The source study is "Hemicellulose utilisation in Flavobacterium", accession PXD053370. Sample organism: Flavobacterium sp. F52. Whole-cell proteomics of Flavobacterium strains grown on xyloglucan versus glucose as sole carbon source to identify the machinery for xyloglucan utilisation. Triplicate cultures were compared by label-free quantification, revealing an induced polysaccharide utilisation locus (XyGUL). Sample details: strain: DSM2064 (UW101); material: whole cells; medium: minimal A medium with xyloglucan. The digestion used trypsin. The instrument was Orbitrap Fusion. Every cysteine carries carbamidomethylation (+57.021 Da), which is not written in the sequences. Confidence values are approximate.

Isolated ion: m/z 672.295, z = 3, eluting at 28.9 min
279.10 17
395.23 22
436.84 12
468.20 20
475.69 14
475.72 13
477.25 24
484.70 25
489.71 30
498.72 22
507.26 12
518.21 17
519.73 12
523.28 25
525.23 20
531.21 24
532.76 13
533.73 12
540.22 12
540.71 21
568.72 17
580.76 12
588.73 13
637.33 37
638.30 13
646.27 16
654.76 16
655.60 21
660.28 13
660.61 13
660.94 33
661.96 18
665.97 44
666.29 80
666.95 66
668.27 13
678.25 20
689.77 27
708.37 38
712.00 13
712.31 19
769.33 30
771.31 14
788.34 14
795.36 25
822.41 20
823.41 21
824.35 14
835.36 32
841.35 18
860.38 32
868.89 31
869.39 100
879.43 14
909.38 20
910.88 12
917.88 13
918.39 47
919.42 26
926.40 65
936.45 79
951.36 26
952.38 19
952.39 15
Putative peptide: YDFDHWSQGGNANQTFK [0.99]
Mods: none | Theoretical neutral mass: 2013.8606 Da | Matched intensity: 41% | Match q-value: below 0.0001 | Order not shown by the fragments: D4-H5, W6-S7, T15-K17
Matched peaks:
mz,ion
279.10,b2
395.23,y3
523.28,y4
531.21,b8-18^2
532.76,y10^2
568.72,b9^2
637.33,y5
666.29,p-18^3
678.25,b5
689.77,b12^2
708.37,y6
795.36,y14^2
822.41,y7
860.38,y15-17^2
868.89,y15^2
879.43,y8
917.88,y16-17^2
919.42,y9-17
926.40,y16^2
936.45,y9
951.36,b7